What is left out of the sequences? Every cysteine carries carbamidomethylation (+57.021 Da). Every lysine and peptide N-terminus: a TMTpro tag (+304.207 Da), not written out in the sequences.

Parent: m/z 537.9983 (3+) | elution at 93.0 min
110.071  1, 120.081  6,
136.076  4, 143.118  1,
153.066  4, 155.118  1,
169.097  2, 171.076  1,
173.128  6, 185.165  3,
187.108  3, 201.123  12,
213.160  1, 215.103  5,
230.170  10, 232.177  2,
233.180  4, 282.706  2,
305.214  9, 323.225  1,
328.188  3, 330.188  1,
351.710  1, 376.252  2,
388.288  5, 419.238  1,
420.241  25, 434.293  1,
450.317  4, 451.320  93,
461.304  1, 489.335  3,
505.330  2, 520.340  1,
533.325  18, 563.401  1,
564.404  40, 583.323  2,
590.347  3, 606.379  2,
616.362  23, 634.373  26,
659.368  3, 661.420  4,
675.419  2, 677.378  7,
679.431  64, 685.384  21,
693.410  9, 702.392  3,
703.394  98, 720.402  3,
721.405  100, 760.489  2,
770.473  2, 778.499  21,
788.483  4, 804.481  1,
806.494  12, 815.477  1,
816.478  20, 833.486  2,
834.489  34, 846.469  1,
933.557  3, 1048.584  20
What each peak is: int. SI-CO at 173.128, int. IV-CO at 185.165, int. VD-CO at 187.108, int. SI at 201.123, int. IV at 213.160, int. VD at 215.103, y2²⁺ at 282.706, cleaved tag at 305.214, int. IVD at 328.188, b1 at 420.241, y1-NH3 at 434.293, y1 at 451.320, a2 at 505.330, b2 at 533.325, y2 at 564.404, a3 at 606.379, b3-H2O at 616.362, b3 at 634.373, y3-H2O at 661.420, y3 at 679.431, a4 at 693.410, b4-H2O at 703.394, b4 at 721.405, y4-H2O at 760.489, y4 at 778.499, precursor²⁺ at 806.494, b5-H2O at 816.478, b5 at 834.489, b6 at 933.557, b7 at 1048.584
Top hit: DLTSIVDIK
How sure: 99%
Formula: C60[13C]14H128N12[15N]4O22 | Precursor mass error: -0.6 ppm | Intensity explained: 85% | Bond coverage: 8 of 8 | Protein: RCR-type E3 ubiquitin transferase (Mycbp2, A0A8I6A2N3) | Position in protein: 3931-3939 | Species: Rattus norvegicus | Precursor neutral mass: 1610.973 Da | Order not fixed by the main ion series: none

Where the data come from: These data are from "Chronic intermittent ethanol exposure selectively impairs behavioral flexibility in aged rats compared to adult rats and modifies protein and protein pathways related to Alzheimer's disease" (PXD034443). The specimen is from Rattus norvegicus. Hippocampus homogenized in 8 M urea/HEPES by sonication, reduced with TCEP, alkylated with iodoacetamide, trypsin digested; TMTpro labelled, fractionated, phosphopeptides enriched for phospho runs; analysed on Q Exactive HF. Sample conditions: material: hippocampus; time: young adult (8 weeks old at start); tmt mix: ethanol gavage and water gavage rats; fraction: 6. The proteins had been digested by trypsin. Acquisition was done on Q Exactive HF.